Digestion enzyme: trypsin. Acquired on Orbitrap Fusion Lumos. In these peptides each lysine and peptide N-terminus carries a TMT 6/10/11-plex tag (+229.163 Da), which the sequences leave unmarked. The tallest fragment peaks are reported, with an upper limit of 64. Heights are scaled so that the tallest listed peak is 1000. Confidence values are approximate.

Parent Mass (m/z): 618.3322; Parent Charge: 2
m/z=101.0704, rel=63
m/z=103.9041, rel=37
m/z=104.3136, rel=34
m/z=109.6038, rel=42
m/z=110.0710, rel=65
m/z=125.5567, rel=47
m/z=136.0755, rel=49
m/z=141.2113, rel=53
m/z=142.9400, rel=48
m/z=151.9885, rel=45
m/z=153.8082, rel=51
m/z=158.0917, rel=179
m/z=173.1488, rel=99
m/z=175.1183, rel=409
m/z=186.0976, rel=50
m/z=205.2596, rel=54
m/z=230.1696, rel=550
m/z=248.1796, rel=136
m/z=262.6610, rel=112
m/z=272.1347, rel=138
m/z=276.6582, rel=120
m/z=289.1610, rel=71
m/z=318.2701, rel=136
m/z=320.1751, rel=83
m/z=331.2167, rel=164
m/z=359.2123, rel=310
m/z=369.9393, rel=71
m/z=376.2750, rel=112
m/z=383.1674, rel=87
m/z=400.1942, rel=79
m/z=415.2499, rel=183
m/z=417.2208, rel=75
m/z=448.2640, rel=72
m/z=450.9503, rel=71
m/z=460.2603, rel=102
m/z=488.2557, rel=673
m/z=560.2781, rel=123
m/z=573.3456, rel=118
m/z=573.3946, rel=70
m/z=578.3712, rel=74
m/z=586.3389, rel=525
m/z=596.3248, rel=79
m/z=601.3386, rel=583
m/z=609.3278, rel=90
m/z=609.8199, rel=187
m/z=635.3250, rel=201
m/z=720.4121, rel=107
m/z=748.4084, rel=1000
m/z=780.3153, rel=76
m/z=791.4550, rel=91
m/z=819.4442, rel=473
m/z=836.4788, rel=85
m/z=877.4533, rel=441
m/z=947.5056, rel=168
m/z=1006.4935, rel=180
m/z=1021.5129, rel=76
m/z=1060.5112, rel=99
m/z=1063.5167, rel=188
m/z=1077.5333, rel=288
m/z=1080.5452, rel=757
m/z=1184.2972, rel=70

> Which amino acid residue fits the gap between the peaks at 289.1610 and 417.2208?
It works out to 128.0598, which fits glutamine (Q) (residue mass 128.0586).

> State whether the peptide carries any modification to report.
The answer is no.

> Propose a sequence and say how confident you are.
1) EEIFAQNR [high, 99%]

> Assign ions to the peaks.
- 175.1183: y1
- 289.1610: y2
- 417.2208: y3
- 635.3250: y5
- 877.4533: y7
- 359.2123: b1
- 488.2557: b2
- 601.3386: b3
- 748.4084: b4
- 819.4442: b5
- 947.5056: b6
- 158.0917: y1-17
- 272.1347: y2-17
- 400.1942: y3-17
- 331.2167: a1
- 460.2603: a2
- 573.3456: a3
- 720.4121: a4
- 791.4550: a5
- 609.3278: precursor-18^2
- 609.8199: precursor-17^2
- 101.0704: immonium Q
- 230.1696: intact tag

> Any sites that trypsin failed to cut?
Missed cleavages: none.